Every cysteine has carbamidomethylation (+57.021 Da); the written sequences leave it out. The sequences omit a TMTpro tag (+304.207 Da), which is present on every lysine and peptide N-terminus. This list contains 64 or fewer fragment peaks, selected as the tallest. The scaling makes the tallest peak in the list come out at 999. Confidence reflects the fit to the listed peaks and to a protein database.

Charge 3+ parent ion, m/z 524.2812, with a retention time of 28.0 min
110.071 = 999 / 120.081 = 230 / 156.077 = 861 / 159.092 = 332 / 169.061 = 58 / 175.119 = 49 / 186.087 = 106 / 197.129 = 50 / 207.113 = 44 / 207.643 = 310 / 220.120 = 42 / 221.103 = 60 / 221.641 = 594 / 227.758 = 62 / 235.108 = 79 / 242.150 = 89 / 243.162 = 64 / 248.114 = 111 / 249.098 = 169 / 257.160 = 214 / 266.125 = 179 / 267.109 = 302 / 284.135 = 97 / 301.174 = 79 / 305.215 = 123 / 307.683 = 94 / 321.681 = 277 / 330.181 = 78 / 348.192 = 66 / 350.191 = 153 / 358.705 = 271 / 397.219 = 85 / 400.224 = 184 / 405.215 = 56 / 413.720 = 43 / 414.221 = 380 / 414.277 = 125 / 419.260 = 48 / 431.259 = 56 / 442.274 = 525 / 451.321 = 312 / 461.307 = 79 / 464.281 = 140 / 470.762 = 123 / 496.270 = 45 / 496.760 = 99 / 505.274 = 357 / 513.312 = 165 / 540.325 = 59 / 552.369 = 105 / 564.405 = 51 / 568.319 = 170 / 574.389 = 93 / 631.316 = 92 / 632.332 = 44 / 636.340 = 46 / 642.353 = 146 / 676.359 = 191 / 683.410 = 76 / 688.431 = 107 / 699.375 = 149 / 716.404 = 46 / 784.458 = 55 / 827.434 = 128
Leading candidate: HAEGQLSFIQH (99%)
Modifications: only the fixed ones
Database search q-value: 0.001
Source protein: CCR4-NOT transcription complex subunit 1 (CNOT1, A5YKK6)
Location: 401-411
Taxon: Homo sapiens
Precursor neutral mass: 1569.822 Da
Cleavage: one end was not made by the enzyme
Annotation: Imm-H (110.07); Imm-F (120.08); y1 (156.08); GQ internal (186.09); SF-CO internal (207.11); b1++ (221.64); SF internal (235.11); QL internal (242.15); b2++ (257.16); y2-H2O (266.13); y2-NH3 (267.11); y2 (284.14); intact tag (305.22); b3++ (321.68); LSF-H2O internal (330.18); LSF internal (348.19); b4++ (350.19); y3 (397.22); b5-H2O++ (405.22); b5++ (414.22); a1 (414.28); b1 (442.27); b6++ (470.76); b7-H2O++ (505.27); b2 (513.31); y5 (631.32); b3 (642.35); b4 (699.38); b5 (827.43)

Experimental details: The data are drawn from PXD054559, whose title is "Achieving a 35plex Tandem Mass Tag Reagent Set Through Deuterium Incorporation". Sample organism: Homo sapiens. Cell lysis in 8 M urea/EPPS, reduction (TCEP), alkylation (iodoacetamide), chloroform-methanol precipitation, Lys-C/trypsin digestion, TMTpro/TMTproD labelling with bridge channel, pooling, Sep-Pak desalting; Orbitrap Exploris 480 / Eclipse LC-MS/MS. Experimental condition: material: cells. Digestion was done with trypsin. The fragmentation method was HCD.